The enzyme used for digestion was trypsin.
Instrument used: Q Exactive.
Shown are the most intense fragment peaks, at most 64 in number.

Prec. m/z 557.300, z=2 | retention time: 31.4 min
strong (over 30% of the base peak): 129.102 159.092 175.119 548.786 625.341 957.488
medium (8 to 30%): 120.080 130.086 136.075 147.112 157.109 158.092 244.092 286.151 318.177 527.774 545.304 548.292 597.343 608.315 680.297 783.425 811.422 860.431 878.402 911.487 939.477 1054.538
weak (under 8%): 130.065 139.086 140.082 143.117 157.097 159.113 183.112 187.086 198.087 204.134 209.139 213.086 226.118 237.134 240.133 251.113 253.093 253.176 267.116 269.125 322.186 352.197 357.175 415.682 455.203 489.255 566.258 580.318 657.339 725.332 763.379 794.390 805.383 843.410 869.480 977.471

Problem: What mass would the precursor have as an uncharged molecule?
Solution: Neutral mass: 1112.585 Da; formula: (m/z − 1.00728) × 2.

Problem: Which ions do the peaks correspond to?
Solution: y1 +R at 175.119 | y3 +WQ at 489.255 | y7 at 860.431 | y8 +P at 957.488 | b6 at 625.341 | b7 +W at 811.422 | b8 +Q at 939.477 | y1-H2O at 157.109 | y1-NH3 at 158.092 | y2-NH3 at 286.151 | y7-NH3 at 843.410 | b2-NH3 at 237.134 | b6-NH3 at 608.315 | b7-NH3 at 794.390 | a6 at 597.343 | a7 at 783.425 | a8 at 911.487 | precursor-H2O^2 at 548.292 | precursor-NH3^2 at 548.786 | immonium W at 159.092

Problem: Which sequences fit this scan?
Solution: RPNSGLWQR (prob. 0.99)

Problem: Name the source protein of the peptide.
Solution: Large ribosomal subunit protein uL2m (Mrpl2, Q9D773), residues 270 to 278.

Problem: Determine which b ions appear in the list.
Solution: b6, b7 and b8.